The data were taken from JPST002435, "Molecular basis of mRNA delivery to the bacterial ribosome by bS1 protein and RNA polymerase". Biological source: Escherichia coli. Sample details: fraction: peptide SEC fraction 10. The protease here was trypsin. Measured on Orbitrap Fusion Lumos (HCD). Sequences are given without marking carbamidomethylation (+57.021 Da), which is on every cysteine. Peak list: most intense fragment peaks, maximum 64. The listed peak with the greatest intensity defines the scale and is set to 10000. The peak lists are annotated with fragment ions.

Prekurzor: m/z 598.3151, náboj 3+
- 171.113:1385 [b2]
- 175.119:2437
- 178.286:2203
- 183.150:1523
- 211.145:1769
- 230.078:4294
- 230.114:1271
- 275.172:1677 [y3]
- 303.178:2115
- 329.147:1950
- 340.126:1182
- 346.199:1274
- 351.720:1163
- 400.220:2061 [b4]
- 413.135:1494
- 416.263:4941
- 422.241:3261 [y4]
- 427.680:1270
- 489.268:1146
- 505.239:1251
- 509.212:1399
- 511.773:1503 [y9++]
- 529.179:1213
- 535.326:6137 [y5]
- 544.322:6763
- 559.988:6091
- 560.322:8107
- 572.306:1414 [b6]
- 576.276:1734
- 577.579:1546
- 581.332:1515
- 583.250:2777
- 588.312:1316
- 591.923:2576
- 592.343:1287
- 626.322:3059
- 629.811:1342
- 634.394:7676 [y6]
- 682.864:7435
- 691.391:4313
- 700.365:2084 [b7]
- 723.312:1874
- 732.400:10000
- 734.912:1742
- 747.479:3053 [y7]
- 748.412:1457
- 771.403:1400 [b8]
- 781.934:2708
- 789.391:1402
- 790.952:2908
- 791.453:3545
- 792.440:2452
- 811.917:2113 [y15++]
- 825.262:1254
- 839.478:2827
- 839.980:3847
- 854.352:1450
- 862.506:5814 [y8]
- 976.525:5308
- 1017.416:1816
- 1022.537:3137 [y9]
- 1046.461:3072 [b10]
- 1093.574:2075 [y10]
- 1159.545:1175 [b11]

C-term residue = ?
K, that is, lysine.

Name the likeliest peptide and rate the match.
AVTQTAQACDLVIFGAK
Match probability: 99%

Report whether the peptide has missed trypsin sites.
None were missed.

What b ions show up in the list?
b2, b4, b6, b7, b8, b10 and b11.

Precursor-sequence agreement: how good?
The m/z calculates to 598.3136, so the error is +2.5 ppm.